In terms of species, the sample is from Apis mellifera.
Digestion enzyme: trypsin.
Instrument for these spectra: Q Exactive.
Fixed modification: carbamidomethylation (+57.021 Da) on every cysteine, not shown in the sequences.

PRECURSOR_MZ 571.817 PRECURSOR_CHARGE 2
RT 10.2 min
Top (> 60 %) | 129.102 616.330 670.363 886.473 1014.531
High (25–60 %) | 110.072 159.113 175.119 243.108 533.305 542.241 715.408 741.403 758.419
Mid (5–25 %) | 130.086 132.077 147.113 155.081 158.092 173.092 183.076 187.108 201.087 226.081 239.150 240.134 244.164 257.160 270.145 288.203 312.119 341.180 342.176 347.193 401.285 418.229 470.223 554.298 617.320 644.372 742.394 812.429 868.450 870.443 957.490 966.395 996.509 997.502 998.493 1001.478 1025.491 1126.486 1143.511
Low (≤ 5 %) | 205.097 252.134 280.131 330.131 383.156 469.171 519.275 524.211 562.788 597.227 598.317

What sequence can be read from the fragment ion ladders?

Neutral precursor mass: 1141.619 Da, from m/z 571.817 at charge 2+.

In the y series, reading runs from the C-terminus and begins at water plus a proton (19.018):
y1 175.119: +156.101 = R
y2 288.203: +113.084 = L/I
y3 401.285: +113.082 = L/I
y5 644.372: +243.087 = maybe D + Q, or E + N, or G + W; order not shown
y6 758.419: +114.047 = N
y7 886.473: +128.054 = Q
y8 1014.531: +128.058 = Q
Gap from the last y ion to MH+: 128.10 = K

Together the steps give KQQN(243.087 Da)LLR, with each open stretch written as its mass. Any L could be I.

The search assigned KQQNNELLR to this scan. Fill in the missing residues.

243.087: NE, 243.086 by calculation
Peptide mass: 1141.620 Da (calculated).

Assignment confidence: very strong
Labelled peaks: y1-NH3 158.09; y1 175.12; b2-H2O 239.15; b2-NH3 240.13; b2 257.16; y2 288.20; y3 401.29; y5 644.37; y6 758.42; y7 886.47; y8-NH3 997.50; y8 1014.53
Further peaks fit a co-eluting peptide: SVNQVPTAAEK, 2+, precursor 572.30. Ions: y1 147.11; b2 187.11; y3 347.19; y4 418.23; y5 519.28; y6 616.33; b9 868.45